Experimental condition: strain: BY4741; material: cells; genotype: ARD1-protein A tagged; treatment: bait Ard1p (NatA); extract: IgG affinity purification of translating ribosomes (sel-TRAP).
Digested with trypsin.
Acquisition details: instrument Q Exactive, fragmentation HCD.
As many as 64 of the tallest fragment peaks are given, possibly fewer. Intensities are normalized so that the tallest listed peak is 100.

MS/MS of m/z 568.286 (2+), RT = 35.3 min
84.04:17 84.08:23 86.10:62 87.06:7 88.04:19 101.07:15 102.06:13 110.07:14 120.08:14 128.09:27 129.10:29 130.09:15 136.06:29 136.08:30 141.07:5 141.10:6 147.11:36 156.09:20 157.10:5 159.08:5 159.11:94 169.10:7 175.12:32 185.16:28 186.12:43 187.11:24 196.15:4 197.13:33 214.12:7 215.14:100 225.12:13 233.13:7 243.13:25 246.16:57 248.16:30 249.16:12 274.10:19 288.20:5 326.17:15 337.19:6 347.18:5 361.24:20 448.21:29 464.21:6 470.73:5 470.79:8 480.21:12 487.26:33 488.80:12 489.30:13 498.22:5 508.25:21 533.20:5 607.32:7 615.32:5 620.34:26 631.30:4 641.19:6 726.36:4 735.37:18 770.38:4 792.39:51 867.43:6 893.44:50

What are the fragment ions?
y(1) = 147.11 | y(2) = 248.16 | y(3) = 361.24 | y(4) = 489.30 | y(5) = 620.34 | y(6) = 735.37 | y(7) = 792.39 | y(8) = 893.44 | b(2) = 243.13 | y(1)-H2O = 129.10 | y(1)-NH3 = 130.09 | b(2)-H2O = 225.12 | b(3)-H2O = 326.17 | b(5)-H2O = 498.22 | a(1) = 102.06 | a(2) = 215.14 | int. TGD = 274.10 | immonium E-H2O = 84.04 | immonium K-NH3 = 84.08 | immonium L/I = 86.10 | immonium D = 88.04 | immonium Q = 101.07

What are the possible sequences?
ELTGDMQLTK
Certainty: 0.99

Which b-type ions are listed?
b2.

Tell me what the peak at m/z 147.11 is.
m/z 147.11 is labelled y(1), which refers to the last residue (K), charge 1+.